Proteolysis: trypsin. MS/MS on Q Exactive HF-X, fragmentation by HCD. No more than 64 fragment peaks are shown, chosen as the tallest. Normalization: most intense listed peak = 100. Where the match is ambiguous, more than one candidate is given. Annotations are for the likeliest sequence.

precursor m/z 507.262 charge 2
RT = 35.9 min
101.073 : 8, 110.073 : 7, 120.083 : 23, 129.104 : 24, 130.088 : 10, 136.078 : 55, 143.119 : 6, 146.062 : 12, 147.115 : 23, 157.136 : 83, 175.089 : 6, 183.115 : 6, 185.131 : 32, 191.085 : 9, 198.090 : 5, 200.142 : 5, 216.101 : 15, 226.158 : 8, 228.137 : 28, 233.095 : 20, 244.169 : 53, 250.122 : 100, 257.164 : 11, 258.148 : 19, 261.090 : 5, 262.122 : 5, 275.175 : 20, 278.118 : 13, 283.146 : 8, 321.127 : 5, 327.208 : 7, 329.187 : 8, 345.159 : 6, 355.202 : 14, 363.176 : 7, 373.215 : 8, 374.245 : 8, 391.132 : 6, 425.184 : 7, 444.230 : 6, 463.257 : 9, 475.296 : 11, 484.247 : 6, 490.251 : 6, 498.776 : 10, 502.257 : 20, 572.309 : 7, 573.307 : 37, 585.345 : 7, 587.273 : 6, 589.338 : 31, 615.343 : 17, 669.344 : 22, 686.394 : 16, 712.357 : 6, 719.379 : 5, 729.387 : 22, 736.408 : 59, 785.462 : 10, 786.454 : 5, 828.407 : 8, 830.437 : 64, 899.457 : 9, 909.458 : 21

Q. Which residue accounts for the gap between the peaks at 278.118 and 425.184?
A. The difference is 147.066, which corresponds to phenylalanine (F), residue mass 147.068.

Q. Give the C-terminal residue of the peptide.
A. Lysine [K].

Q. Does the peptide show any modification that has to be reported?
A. None.

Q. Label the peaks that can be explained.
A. 250.122 = a2 | 736.408 = y6 | 136.078 = Y immonium | 589.338 = y5 | 129.104 = y1-H2O | 120.083 = F immonium | 147.115 = y1 | 275.175 = y2 | 258.148 = y2-NH3 | 278.118 = b2 | 257.164 = y2-H2O | 475.296 = y4 | 130.088 = y1-NH3 | 101.073 = Q immonium | 329.187 = internal-TVQ | 374.245 = y3 | 572.309 = y5-NH3 | 425.184 = b3 | 719.379 = y6-NH3 | 261.090 = b2-NH3

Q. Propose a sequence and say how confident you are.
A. NYFNTVQK
Match confidence: secure, 99%

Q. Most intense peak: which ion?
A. m/z 250.122 = a2; the first 2 residues (NY), charge 1+, minus CO.